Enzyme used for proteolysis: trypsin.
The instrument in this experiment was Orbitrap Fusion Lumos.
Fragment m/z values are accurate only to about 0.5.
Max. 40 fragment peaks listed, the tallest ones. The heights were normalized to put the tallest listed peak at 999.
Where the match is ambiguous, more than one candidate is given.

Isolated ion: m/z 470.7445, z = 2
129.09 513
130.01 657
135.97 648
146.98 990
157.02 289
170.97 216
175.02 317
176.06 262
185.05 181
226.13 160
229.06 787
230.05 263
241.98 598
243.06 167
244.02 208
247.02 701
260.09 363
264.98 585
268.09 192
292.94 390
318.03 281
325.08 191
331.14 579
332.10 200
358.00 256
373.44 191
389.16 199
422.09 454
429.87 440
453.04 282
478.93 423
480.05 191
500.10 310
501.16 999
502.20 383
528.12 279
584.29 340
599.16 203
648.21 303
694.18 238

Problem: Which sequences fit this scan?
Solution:
- EYM[Oxidation]GLAIK, probability 99%

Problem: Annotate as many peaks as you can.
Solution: imm. Y (135.97), y1 (146.98), y2 (260.09), a2 (264.98), b2 (292.94), y6 2+ (325.08), y3 (331.14), b3-H2O (422.09), y5 (501.16), y5 iso1 (502.20), y6 (648.21)

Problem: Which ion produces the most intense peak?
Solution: mz=501.16; ion=y5; description=the last 5 residues (GLAIK), charge 1+